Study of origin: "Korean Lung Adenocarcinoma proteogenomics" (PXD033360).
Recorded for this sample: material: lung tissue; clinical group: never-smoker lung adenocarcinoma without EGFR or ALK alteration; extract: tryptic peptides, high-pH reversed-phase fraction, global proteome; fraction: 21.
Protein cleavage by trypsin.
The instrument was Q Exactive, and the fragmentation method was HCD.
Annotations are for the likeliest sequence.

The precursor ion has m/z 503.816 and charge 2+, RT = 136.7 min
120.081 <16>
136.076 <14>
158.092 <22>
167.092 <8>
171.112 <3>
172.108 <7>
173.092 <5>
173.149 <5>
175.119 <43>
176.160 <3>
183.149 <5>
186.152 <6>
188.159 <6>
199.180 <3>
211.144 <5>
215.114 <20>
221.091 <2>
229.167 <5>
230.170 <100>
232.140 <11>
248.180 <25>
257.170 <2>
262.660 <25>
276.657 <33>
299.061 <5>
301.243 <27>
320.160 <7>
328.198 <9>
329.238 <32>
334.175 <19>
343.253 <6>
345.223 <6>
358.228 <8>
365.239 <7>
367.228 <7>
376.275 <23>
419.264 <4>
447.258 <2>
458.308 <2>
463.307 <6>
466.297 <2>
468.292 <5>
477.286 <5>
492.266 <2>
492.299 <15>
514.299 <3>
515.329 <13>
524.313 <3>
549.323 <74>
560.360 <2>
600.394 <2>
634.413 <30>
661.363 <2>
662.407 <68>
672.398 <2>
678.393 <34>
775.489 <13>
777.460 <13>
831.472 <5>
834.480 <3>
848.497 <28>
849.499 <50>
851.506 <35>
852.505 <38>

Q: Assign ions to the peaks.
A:
- 175.119: y1
- 232.140: y2
- 345.223: y3
- 458.308: y4
- 515.329: y5
- 678.393: y6
- 329.238: b1
- 492.299: b2
- 549.323: b3
- 662.407: b4
- 775.489: b5
- 158.092: y1-NH3
- 215.114: y2-NH3
- 328.198: y3-NH3
- 661.363: y6-NH3
- 301.243: a1
- 634.413: a4
- 171.112: int(GL)
- 221.091: int(YG)
- 334.175: int(YGL)
- 447.258: int(YGLI)
- 136.076: imm Y
- 230.170: intact tag

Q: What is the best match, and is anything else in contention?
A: (+229.16)-VYGLIGR
Certainty: 99%
Alternative assignments: n/a